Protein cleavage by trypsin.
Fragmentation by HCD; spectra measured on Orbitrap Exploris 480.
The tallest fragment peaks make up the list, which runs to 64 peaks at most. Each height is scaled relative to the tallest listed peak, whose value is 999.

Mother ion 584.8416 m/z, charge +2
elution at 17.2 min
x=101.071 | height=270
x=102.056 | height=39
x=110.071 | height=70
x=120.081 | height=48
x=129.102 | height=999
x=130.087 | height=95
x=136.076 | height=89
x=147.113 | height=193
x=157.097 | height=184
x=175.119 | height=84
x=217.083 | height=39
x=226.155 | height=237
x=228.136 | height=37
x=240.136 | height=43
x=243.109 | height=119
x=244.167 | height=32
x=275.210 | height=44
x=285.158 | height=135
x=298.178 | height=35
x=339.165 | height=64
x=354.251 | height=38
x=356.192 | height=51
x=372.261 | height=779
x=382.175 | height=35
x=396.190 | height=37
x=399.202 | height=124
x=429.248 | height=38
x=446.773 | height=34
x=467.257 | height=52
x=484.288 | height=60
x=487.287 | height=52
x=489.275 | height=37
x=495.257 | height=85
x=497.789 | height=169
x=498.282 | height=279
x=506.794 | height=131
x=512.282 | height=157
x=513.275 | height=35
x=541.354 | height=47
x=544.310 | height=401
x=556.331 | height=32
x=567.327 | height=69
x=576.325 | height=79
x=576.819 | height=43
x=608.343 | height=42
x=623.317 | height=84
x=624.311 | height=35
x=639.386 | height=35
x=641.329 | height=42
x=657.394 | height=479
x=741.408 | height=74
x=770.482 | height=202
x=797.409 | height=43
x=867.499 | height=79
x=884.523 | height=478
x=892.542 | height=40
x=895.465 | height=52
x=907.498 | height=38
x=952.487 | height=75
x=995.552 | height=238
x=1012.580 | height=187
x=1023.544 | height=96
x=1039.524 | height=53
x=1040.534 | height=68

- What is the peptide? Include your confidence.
  GVQNLLGDPKK
Certainty: 0.99

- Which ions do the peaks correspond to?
  imm. Q	101.071
a2	129.102
y1-NH3	130.087
y1	147.113
b2	157.097
internal PK	226.155
internal VQ	228.136
internal QN	243.109
y2	275.210
b3	285.158
y3-H2O	354.251
internal QNL	356.192
y3	372.261
b4-NH3	382.175
b4	399.202
a5	484.288
y4	487.287
b5-NH3	495.257
y9-H2O²⁺	497.789
y9-NH3²⁺	498.282
y9²⁺	506.794
b5	512.282
y5	544.310
y10²⁺	556.331
precursor-NH3²⁺	576.325
b6-NH3	608.343
y6-H2O	639.386
y6	657.394
y7	770.482
b8	797.409
y8-NH3	867.499
y8	884.523
y9-NH3	995.552
y9	1012.580

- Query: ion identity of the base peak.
  m/z 129.102 is a2: the first 2 residues (GV), charge 1+, minus CO.

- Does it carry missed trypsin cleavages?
  1 altogether: after K10.